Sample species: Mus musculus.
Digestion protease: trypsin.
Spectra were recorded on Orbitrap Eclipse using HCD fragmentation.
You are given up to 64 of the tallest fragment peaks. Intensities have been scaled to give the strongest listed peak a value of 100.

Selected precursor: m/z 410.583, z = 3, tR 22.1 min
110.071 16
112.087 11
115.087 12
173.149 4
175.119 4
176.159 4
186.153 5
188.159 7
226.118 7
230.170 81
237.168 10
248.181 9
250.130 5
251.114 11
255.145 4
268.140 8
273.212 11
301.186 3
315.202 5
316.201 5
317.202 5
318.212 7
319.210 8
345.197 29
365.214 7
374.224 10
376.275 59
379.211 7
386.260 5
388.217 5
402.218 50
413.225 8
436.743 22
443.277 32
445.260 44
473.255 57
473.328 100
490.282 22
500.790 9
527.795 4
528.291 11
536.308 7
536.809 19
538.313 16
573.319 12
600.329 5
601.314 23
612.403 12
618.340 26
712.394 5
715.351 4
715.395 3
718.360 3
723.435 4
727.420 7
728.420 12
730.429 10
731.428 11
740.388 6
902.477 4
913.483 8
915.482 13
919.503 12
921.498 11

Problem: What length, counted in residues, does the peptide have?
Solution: 7 amino acid residues.

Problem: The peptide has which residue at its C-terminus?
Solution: It is lysine (K).

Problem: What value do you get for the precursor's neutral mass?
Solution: Computed: 1228.727 Da. Method: (m/z − 1.00728) × 3.

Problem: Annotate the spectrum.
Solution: y1 +K[+229.1629] = 376.275; y2 +P = 473.328; y2++ = 237.168; y6++ = 443.277; b1 +[+229.1629]-N[+0.9840] = 345.197; b2 +G = 402.218; b3 +A = 473.255; b4 +Q = 601.314; b5++ +R = 379.211; y3-NH3 = 612.403; b5-NH3 = 740.388; a1 = 317.202; a2 = 374.224; a3 = 445.260; a4 = 573.319; GAQR internal = 413.225; immonium R-NH3 = 112.087; cleaved tag = 230.170

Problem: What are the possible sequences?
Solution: [+229.1629]-N[+0.9840]GAQRPK[+229.1629]
Estimated confidence: high